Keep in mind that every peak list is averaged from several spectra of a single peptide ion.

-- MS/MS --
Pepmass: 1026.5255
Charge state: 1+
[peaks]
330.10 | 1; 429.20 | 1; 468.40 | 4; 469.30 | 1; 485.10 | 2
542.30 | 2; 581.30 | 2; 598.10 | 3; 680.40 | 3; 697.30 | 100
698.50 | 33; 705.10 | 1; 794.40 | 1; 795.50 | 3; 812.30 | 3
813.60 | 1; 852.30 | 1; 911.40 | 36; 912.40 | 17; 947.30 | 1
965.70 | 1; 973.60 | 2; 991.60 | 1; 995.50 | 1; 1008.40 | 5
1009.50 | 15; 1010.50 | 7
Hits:
* DVDVLYFR (99%)
PTMs: none
Monoisotopic mass: 1025.5182 Da
Bonds covered: 3 of 7
Source protein: Transcription antitermination protein NusB (nusB, P0A780)
Location: 42-49
Organism: Escherichia coli
Identified fragments: y5 (697.30), y6 (812.30), y7 (911.40), y7 13C (912.40), precursor-H2O (1008.40), precursor-NH3 (1009.50)

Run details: The sample material stems from Escherichia coli. These are CID spectra. MS2 resolution: low (0.5 m/z tolerance).